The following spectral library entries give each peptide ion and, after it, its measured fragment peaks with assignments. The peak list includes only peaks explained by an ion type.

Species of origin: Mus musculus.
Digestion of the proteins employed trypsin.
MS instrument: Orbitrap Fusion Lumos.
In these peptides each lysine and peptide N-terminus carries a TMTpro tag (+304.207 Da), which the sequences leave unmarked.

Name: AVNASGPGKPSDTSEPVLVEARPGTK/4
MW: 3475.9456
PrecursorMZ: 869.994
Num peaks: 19
305.214 58 tag ion
376.251 59 b1
447.325 14 a2
451.321 24 y1
475.319 34 b2
552.368 18 y2
589.363 27 b3
660.400 42 b4
706.442 52 y4
747.433 30 b5
804.452 33 b6
933.574 33 y6
1161.686 23 y8
1390.832 100 b9
1470.899 58 y11
1686.973 17 y13
1738.986 66 precursor++
1788.012 17 y14
2087.131 42 y17
Match confidence: confident

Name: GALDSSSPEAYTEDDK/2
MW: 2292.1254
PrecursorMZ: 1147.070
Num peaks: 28
298.139 8 internal PEA
305.214 30 tag ion
362.236 24 b1
405.278 14 a2
433.272 41 b2
451.319 73 y1
546.357 23 b3
566.347 49 y2
661.383 100 b4
681.373 29 y3
748.415 32 b5
807.452 19 a6
810.416 21 y4
817.435 11 b6-H2O
835.448 30 b6
894.482 18 a7
904.468 36 b7-H2O
911.463 45 y5
922.480 46 b7
1074.527 28 y6
1191.618 11 a10
1219.612 24 b10
1371.659 60 y9
1382.672 11 b11
1458.697 15 y10
1632.754 27 y12
1727.794 13 b14
1842.812 12 b15
Match confidence: confident

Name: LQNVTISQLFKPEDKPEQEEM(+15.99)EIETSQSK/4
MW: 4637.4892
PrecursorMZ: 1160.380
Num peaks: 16
305.214 87 tag ion
418.298 66 b1
451.319 100 y1
538.352 91 y2
546.356 40 b2
660.400 82 b3
666.406 40 y3
753.444 66 y4
759.466 48 b4
774.429 29 internal KPED
854.489 67 y5
860.518 58 b5
973.599 42 b6
983.533 80 y6
1096.623 26 y7
1881.141 72 b11
Match confidence: confident

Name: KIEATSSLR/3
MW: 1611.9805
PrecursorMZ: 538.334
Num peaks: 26
112.087 5 imm. R-NH3
158.092 21 y1-NH3
175.119 100 y1
271.176 11 y2-NH3
288.203 11 y2
305.214 19 tag ion
358.208 4 y3-NH3
375.235 8 y3
462.266 10 y4
532.329 8 precursor-H2O+++
563.315 10 y5
634.351 58 y6
737.517 23 b1
763.393 31 y7
822.605 4 a2
850.601 22 b2
876.477 40 y8
979.644 32 b3
1050.679 20 b4
1151.729 12 b5
1220.750 15 b6-H2O
1238.760 19 b6
1297.795 10 a7
1307.779 27 b7-H2O
1325.791 27 b7
1420.855 6 b8-H2O
Match confidence: confident

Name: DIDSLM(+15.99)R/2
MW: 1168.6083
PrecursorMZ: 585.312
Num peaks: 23
112.087 6 imm. R-NH3
158.092 15 y1-NH3
175.119 48 y1
258.156 3 y2-CH4SO
305.127 6 y2-NH3
305.214 20 tag ion
371.240 4 y3-CH4SO
392.246 7 a1
420.241 28 b1
458.272 100 y4-CH4SO
505.330 10 a2
522.271 18 y4
533.325 10 b2
648.352 55 b3
686.383 52 y6-CH4SO
707.391 9 a4
717.373 11 b4-H2O
735.384 34 b4
750.382 6 y6
820.471 14 a5
830.458 7 b5-H2O
848.470 21 b5
995.497 3 b6
Match confidence: confident